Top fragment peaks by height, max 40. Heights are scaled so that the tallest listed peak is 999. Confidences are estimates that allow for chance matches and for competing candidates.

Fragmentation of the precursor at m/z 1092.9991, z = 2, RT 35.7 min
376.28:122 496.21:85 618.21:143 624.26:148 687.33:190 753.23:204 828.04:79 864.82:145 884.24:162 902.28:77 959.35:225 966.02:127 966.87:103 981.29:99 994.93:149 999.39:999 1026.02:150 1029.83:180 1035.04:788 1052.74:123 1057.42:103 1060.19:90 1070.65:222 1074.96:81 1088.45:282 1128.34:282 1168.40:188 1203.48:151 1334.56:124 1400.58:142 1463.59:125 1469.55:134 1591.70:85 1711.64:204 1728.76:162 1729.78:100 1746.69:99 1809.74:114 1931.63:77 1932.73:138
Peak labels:
y1 376.28
b2 496.21
y3 618.21
b3 624.26
y4-98 687.33
b4 753.23
y13-98^2+ 864.82
b5 884.24
y6-98 902.28
y7-98 959.35
b6-18 981.29
b6 999.39
y7 1057.42
y8-98 1088.45
b7 1128.34
b8-17 or y8-18 1168.40
y9-98 1203.48
y10-98 1334.56
b10 1400.58
y11-98 1463.59
b11-98 1469.55
y12-98 1591.70
b13-98 1711.64
y13-98 1728.76
y13-98 M+1 1729.78
b13 1809.74
Peptide: (+229.16)-EHQEMDEGSQS(+79.97)LEK(+229.16)
Reliability: 85%
Lower-ranked matches: (+229.16)-EHQEMDEGS(+79.97)QSLEK(+229.16) (15%)
Modified residues: a TMT 6/10/11-plex tag on the N-terminus, phosphorylation on S11 and a TMT 6/10/11-plex tag on K14
Molecular formula: C81[13C]8H144N21[15N]2O36PS
Theoretical neutral mass: 2183.9812 Da
Error: +1.1 ppm
Explained intensity: 67%
Bonds covered: 9 of 13
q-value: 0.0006
Protein match: Protein ELYS (AHCTF1, Q8WYP5)
Measured neutral mass: 2183.984 Da
Stretches of unproven order: E1-H2, G8-Q10, L12-E13

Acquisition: organism=Homo sapiens. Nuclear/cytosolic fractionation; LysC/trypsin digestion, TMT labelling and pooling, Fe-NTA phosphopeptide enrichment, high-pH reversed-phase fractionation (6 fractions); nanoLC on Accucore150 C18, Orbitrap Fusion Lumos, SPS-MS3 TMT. Experimental condition: strain: HEK293T; material: cells; extract: phosphopeptide enrichment (Fe-NTA); fraction: 1. The digest was prepared with trypsin. Instrument and fragmentation method: Orbitrap Fusion Lumos, CID. Expect fragment mass errors of up to 0.5 m/z.